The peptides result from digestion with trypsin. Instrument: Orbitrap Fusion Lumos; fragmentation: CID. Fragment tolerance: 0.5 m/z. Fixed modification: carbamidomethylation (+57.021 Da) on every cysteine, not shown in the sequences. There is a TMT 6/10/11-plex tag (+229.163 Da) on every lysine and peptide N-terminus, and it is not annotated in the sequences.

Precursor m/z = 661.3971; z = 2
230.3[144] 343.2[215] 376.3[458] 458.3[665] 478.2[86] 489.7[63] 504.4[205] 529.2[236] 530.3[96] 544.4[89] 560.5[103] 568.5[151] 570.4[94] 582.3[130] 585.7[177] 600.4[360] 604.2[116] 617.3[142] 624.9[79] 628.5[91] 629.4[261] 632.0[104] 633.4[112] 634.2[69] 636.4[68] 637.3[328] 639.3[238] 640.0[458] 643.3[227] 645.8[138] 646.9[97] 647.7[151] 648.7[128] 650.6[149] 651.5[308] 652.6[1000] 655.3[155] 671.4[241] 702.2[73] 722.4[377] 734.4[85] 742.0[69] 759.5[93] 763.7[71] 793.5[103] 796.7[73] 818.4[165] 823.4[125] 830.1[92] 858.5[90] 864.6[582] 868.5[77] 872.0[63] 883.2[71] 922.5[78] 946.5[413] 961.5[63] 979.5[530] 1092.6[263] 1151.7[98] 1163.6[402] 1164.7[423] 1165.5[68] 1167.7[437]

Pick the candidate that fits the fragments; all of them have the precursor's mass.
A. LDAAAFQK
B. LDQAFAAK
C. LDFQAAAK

A (LDAAAFQK). Count the b and y ions that match: 14 for A, 6 for B and 6 for C.

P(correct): 99%
Identified fragments: b1+ (343.2), y1+ (376.3), b2+ (458.3), y2+ (504.4), b3+ (529.2), b3+ M+1 (530.3), b4-H2O+ (582.3), b4+ (600.4), y3-H2O+ (633.4), y3+ (651.5), p-H2O++ (652.6), b5+ (671.4), y4+ (722.4), y5+ (793.5), b6+ (818.4), y6+ (864.6), b7+ (946.5), y7-H2O+ (961.5), y7+ (979.5)